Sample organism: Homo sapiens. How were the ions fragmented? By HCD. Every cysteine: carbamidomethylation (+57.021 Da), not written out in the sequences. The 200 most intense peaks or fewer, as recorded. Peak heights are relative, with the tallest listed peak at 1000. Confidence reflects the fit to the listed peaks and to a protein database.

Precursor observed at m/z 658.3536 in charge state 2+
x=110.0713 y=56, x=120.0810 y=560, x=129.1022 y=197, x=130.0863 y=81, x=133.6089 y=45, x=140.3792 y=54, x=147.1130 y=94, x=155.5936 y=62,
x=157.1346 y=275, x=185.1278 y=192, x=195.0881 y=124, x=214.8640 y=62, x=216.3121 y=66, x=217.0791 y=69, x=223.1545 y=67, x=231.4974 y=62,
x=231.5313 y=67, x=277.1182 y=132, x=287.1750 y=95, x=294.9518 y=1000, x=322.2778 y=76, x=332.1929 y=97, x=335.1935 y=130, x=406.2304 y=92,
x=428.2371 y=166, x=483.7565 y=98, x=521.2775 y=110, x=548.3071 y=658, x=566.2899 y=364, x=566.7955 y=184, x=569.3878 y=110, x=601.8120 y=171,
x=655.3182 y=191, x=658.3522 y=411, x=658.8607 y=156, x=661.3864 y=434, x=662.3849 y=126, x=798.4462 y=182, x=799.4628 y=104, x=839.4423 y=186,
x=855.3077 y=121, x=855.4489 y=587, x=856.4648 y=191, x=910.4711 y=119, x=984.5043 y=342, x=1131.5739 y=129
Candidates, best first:
#1 LAFEGHLAAASTK: very high
PTMs: none
Calculated monoisotopic mass: 1314.6932 Da
From protein: Integrator complex subunit 1 (INTS1, Q8N201)
Protein positions: 807-819
Neutral mass: 1314.693 Da
Interpreted peaks: 548.3071 y6+, 120.0810 imm(F), 661.3864 y7+, 658.3522 precursor++, 566.2899 y11++, 984.5043 y10+, 157.1346 a2+, 129.1022 y1-H2O+, 185.1278 b2+, 655.3182 b6+, 839.4423 b8+, 566.7955 y11++ M+1, 798.4462 y8+, 601.8120 y12++, 428.2371 y9++, 277.1182 int FE, 335.1935 y3+, 1131.5739 y11+, 662.3849 y7+ M+1, 195.0881 int GH, 910.4711 b9+, 483.7565 y10-H2O++, 332.1929 b3+, 147.1130 y1+, 406.2304 y4+, 130.0863 y1-NH3+, 110.0713 imm(H)